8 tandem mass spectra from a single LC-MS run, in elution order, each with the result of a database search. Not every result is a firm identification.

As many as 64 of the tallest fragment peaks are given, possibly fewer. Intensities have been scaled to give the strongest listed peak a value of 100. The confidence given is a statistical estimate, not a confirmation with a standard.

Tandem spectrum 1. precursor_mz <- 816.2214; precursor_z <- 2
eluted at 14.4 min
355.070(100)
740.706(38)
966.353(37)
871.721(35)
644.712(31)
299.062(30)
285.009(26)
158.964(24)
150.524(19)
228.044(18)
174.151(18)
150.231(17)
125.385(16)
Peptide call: unknown

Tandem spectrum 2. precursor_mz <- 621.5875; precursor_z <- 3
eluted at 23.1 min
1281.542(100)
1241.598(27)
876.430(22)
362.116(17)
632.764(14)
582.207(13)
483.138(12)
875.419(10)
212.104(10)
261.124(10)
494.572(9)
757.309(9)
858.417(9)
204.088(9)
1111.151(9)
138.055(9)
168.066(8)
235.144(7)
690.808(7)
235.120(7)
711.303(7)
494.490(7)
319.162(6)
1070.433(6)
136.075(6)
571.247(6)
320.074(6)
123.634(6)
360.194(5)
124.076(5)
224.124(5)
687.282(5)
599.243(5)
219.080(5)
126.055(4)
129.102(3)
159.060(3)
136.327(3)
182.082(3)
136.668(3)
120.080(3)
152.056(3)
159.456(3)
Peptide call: no reliable match

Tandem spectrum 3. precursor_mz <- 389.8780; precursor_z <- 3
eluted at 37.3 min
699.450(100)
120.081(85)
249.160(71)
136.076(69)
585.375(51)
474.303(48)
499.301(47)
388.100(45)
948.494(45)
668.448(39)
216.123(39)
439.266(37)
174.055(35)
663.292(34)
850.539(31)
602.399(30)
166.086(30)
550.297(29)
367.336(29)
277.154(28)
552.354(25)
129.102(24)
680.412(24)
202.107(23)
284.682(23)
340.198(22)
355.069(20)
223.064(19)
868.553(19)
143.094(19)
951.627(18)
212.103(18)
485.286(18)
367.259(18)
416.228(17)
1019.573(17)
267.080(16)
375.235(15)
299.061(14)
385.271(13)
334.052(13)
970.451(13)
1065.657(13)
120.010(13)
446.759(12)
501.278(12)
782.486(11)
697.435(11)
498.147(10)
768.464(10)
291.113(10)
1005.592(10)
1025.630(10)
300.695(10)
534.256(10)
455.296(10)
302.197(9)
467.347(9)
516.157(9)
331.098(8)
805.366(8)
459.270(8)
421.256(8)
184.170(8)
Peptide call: not identified

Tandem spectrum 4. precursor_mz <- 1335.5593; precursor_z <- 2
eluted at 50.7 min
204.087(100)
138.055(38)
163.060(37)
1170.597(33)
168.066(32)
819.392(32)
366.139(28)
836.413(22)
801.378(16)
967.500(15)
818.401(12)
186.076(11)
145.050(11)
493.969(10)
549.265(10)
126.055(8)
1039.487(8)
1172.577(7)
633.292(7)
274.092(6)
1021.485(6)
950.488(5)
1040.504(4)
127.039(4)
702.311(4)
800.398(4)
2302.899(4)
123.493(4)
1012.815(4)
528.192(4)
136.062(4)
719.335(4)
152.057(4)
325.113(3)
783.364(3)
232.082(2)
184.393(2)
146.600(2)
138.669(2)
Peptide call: no reliable match

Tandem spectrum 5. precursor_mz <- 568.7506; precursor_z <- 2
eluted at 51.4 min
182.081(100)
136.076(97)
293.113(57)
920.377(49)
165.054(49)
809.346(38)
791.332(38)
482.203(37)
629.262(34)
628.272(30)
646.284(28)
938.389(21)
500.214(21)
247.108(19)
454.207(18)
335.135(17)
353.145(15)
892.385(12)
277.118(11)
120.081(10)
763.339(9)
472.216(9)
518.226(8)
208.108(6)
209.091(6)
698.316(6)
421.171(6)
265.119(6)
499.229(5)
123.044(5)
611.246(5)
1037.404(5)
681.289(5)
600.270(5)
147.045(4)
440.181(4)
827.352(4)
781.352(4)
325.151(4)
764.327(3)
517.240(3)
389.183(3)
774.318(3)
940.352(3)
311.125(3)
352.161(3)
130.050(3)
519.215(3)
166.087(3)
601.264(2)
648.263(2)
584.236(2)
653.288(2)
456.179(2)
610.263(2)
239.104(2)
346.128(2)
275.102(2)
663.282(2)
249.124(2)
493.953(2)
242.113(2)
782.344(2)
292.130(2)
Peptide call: not identified

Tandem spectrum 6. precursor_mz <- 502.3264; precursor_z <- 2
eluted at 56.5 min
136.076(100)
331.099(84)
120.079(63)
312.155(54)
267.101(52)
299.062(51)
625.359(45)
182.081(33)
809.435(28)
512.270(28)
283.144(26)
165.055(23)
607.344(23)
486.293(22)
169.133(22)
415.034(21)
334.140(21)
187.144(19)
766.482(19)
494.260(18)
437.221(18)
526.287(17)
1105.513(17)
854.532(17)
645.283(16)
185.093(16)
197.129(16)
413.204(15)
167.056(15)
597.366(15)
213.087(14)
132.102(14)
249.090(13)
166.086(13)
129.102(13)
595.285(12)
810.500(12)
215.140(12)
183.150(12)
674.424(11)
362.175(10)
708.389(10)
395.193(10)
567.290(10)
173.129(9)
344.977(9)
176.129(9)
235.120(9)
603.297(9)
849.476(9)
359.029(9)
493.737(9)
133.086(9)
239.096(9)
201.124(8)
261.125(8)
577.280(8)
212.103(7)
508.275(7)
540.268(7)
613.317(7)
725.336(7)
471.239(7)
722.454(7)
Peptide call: no confident match

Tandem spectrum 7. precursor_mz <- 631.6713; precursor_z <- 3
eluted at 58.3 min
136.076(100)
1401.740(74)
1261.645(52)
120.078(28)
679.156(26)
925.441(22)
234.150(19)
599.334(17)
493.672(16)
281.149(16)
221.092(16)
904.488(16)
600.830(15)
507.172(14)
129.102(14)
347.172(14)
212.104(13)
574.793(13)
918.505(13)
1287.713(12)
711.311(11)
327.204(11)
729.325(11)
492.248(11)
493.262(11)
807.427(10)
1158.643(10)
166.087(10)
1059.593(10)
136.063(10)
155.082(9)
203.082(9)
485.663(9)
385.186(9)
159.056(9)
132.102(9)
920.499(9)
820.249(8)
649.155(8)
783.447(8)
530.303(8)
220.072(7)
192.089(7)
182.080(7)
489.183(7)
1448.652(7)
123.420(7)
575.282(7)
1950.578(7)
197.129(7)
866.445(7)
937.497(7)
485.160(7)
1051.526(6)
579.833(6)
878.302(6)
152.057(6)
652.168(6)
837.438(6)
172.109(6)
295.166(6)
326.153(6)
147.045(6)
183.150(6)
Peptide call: DKNGRLVYLVENPGGYV (probable)
Mods: none
Elemental formula: C85H133N23O26
Precursor mass error: +6.8 ppm
Backbone bonds with an ion: 6 of 16
Source protein: Transferrin receptor protein 1 (TFRC, P02786)
What each peak is: 136.08 = Y immonium, 1401.74 = b(12), 281.15 = y(2), 212.10 = internal PGG, 1287.71 = b(11), 492.25 = y(5), 1158.64 = b(10), 1059.59 = b(9), 783.45 = b(7), 530.30 = b(9)++, 579.83 = b(10)++

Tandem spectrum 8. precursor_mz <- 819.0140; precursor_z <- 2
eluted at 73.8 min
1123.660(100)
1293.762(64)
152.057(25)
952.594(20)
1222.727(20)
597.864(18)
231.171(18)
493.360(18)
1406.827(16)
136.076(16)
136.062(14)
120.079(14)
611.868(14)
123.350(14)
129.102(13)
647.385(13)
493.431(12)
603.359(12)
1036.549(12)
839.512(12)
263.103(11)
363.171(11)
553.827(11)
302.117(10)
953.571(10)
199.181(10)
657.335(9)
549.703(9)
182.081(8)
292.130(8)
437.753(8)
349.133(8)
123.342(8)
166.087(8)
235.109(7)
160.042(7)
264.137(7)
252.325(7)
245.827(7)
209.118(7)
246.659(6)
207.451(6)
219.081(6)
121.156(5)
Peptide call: LQRNITLLNGVAIIV (probable)
Mods: none
Elemental formula: C74H133N21O20
Precursor mass error: +6.0 ppm
Backbone bonds with an ion: 6 of 14
What each peak is: 1123.66 = b(10), 1293.76 = b(12), 952.59 = b(8), 1222.73 = b(11), 231.17 = y(2), 611.87 = b(11)++, 647.39 = b(12)++, 603.36 = b(11)-NH3++, 839.51 = b(7)

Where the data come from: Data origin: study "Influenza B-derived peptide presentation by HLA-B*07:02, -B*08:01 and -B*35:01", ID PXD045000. This sample is of Homo sapiens origin. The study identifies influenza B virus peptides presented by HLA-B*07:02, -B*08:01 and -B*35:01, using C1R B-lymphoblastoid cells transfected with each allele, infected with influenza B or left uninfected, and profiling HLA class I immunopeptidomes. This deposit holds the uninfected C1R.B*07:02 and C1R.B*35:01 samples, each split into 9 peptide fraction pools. Sample details: strain: C1R.B*35:01; material: B-lymphoblastoid cells; genotype: transfected with HLA-B*35:01; treatment: uninfected; extract: HLA class I peptides immunopurified with W6/32 antibody; fraction: pool 6. No protease was added before measurement. Acquisition instrument: Q Exactive.